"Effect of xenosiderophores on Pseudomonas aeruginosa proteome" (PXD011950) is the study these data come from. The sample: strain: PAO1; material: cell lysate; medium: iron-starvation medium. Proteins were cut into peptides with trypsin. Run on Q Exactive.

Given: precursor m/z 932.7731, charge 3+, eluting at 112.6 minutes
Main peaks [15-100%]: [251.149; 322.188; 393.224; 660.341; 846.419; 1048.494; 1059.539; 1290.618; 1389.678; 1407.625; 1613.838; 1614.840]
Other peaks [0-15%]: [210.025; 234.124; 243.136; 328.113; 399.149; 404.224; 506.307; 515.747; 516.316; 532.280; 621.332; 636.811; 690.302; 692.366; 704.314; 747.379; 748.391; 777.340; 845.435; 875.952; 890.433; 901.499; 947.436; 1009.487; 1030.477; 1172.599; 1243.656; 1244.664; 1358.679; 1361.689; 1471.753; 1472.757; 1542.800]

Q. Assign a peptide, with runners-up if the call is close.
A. SRTETDSLGTIEVPDDAYWGAQTQR 0.99

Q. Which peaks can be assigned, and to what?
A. {"404.224": "y3", "532.280": "y4", "660.341": "y6", "846.419": "y7", "1009.487": "y8", "1407.625": "y12", "704.314": "y12^2", "690.302": "b6", "777.340": "b7", "890.433": "b8", "947.436": "b9", "1048.494": "b10", "1290.618": "b12", "1389.678": "b13", "1030.477": "b10-H2O", "515.747": "b10-H2O^2", "636.811": "b12-H2O^2", "1361.689": "a13", "328.113": "PDD internal", "399.149": "PDDA internal"}
Likely also present: IHAALDALDVDDVNALAK/2 at m/z 932.50, with b2 251.149, b3 322.188, b4 393.224, b5 506.307, y5 516.316, b6 621.332, b7 692.366, y8 845.435, y12 1243.656, y13 1358.679, y14 1471.753, y15 1542.800, y16 1613.838